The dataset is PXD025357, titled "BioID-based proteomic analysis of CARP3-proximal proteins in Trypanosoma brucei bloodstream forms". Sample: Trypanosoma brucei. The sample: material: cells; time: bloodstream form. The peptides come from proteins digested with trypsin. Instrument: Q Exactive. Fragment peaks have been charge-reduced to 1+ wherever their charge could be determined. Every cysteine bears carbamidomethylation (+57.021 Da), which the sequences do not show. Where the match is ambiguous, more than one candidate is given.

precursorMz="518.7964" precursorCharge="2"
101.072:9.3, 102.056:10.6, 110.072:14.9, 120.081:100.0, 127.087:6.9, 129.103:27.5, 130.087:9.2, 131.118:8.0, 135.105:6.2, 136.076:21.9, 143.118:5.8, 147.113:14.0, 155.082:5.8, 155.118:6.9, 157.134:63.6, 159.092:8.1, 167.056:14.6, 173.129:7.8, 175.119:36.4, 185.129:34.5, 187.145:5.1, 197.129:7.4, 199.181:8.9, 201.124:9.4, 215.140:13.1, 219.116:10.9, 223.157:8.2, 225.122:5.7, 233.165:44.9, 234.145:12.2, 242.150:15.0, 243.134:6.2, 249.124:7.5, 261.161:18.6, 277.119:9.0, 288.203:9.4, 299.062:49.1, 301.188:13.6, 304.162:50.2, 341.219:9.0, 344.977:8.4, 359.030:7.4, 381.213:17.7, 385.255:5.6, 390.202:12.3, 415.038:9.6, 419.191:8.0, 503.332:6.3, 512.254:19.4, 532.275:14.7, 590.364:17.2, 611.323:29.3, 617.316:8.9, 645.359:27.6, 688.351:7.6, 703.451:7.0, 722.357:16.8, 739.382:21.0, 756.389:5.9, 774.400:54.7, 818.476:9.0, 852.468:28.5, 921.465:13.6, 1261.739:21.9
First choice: ALLQVMFSK
Posterior probability: 0.99
Modified residues: none
Formula: C48H81N11O12S
Precursor mass error: -0.4 ppm
Explained intensity: 37%
Protein's organism: Trypanosoma brucei
Precursor neutral mass: 1035.578 Da
Fragment annotation: 101.072 = imm Q | 120.081 = imm F | 129.103 = y1-H2O | 130.087 = y1-NH3 | 147.113 = y1 | 157.134 = a2 | 185.129 = b2 | 234.145 = y2 | 341.219 = LQV internal | 381.213 = y3 | 512.254 = y4 | 611.323 = y5 | 722.357 = y6-NH3 | 739.382 = y6 | 852.468 = y7